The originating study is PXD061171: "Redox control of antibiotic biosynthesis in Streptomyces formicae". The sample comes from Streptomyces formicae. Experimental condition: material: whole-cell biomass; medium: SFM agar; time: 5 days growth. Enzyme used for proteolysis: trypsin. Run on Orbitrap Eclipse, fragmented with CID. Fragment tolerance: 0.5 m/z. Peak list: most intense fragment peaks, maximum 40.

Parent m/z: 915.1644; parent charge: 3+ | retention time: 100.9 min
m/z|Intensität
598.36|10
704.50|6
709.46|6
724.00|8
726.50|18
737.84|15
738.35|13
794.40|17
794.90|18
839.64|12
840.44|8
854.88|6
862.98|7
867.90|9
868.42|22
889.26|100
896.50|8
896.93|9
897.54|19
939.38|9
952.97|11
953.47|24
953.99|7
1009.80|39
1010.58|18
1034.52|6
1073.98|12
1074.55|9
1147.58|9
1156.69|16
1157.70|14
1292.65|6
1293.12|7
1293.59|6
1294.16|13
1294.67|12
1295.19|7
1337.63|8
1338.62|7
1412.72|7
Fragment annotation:
598.36	y2 +FK(+304.21)
726.50	y3 +Q
839.64	y4 +I
1156.69	y7 +FGL
1034.52	y15^2
1337.63	b10
737.84	b11^2 +H
794.40	b12^2 +L
896.93	b14^2 +FG
953.47	b15^2 +L
1073.98	b17^2 +IQ
1147.58	b18^2 +F
709.46	y3-NH3
1009.80	y6 or b16^2
840.44	y4 M+1
1157.70	y7 M+1
1338.62	b10 M+1
Top hit: (+304.21)-GISDSLDETDHLFGLIQFK(+304.21)
Assignment confidence: 99%
PTMs: a TMTpro tag on the N-terminus and a TMTpro tag on K19
Mass error: -0.4 ppm
Explained intensity: 41%
Bonds covered: 9 of 18
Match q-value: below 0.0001